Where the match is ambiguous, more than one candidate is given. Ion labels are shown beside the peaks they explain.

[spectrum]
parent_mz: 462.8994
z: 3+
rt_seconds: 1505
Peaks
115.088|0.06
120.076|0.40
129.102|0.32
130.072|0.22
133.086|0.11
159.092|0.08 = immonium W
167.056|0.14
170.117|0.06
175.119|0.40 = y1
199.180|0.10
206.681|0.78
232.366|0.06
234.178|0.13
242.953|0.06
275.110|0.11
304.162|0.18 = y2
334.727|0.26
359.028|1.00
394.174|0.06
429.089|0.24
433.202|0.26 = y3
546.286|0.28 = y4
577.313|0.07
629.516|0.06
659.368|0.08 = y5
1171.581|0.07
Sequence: KHM[Oxidation]WEIIEER (98%)
Mods: oxidation on M3
Chemical formula: C61H95N17O18S
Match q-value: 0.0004
Protein: DUF655 domain-containing protein (PFDSM3638_09365, A0A5C0XXH2)
Order taken from the database: K1-E5

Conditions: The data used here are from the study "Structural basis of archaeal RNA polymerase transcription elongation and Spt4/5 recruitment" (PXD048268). The sample is from Pyrococcus furiosus. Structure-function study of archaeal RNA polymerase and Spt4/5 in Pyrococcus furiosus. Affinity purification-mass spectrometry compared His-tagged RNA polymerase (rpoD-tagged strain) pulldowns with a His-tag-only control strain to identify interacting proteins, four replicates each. Sample conditions: material: His-tag affinity eluate from cell lysate; genotype: His-tagged rpoD (RNA polymerase subunit D); treatment: pulldown bait: His-tagged RNA polymerase; time: 12 hours growth; medium: half-strength SME with yeast extract, peptone, pyruvate; setting: 95 °C, anaerobic. Protein digestion was performed with trypsin. MS used: Q Exactive HF.